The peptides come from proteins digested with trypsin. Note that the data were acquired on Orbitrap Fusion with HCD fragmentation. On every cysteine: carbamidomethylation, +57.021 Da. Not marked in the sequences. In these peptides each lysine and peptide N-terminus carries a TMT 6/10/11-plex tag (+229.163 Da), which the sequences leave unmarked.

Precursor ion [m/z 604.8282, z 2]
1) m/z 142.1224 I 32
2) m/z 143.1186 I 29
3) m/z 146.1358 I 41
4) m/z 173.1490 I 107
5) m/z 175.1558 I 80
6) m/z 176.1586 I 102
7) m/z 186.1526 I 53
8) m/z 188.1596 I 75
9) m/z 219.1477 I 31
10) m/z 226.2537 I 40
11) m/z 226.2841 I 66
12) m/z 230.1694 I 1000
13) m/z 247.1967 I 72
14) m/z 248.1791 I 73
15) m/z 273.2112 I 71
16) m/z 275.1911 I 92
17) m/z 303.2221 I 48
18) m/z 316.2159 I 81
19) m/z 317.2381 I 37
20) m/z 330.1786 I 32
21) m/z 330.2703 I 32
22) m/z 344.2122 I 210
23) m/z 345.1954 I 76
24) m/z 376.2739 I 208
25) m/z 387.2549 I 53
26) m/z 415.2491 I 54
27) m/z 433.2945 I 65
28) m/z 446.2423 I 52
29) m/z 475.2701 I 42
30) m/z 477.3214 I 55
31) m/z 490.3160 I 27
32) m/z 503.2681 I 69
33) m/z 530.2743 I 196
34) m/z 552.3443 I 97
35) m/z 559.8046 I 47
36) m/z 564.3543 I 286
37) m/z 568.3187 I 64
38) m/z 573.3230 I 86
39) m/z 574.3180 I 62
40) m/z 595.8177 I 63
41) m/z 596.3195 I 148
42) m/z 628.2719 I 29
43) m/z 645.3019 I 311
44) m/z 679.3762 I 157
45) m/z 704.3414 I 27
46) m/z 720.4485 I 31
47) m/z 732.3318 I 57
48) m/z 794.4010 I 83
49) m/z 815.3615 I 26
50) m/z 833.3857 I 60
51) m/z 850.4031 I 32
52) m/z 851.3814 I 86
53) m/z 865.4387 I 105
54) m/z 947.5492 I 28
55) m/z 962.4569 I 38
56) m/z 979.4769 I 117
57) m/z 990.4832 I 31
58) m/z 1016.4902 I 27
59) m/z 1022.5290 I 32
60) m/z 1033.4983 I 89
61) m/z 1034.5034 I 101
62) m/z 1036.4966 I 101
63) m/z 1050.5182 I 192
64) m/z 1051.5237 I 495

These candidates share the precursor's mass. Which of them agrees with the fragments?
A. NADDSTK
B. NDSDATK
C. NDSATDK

Answer: A, NADDSTK. Ion types: b and y; matched: 12 for A, 6 for B and 4 for C.

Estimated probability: 99%
Peak assignments: 376.2739 [y1], 477.3214 [y2], 564.3543 [y3], 679.3762 [y4], 794.4010 [y5], 865.4387 [y6], 344.2122 [b1], 415.2491 [b2], 530.2743 [b3], 645.3019 [b4], 732.3318 [b5], 833.3857 [b6], 628.2719 [b4-NH3], 815.3615 [b6-H2O], 316.2159 [a1], 387.2549 [a2], 704.3414 [a5], 595.8177 [precursor-H2O 2+], 596.3195 [precursor-NH3 2+], 230.1694 [tag ion]